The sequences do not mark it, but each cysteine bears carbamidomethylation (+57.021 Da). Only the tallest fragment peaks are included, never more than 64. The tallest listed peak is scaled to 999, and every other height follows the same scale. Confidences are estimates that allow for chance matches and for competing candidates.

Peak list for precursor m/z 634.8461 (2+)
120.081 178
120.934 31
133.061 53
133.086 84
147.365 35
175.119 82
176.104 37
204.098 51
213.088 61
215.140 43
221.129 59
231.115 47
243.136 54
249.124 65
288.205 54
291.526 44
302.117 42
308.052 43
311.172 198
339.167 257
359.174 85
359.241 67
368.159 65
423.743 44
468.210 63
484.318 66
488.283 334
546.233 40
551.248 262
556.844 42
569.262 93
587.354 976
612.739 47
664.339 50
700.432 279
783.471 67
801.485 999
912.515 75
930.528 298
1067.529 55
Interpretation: [-17.0265]-QNLETIVEAIR, probability 0.99
Mods: cyclisation to pyroglutamate on the N-terminus | Formula: C55H93N15O19 | Mass error: +0.3 ppm | Precursor neutral mass: 1267.678 Da
Interpreted peaks:
mz,ion
175.119,y1
215.140,internal-TI
243.136,internal-LE
288.205,y2
311.172,a3
339.167,b3
359.241,y3
468.210,b4
488.283,y4
551.248,b5-H2O
569.262,b5
587.354,y5
700.432,y6
783.471,y7-H2O
801.485,y7
912.515,y8-H2O
930.528,y8

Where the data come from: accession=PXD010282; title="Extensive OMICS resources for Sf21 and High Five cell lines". The study covers Spodoptera frugiperda and Trichoplusia ni. Experimental condition: strain: High Five; material: cells; extract: tryptic peptides, high pH reversed-phase prefractionated; method: MaxQuant Andromeda peak list, HCD FTMS. Enzyme: trypsin. Where isotope peaks gave a fragment's charge, it was converted to its singly charged m/z.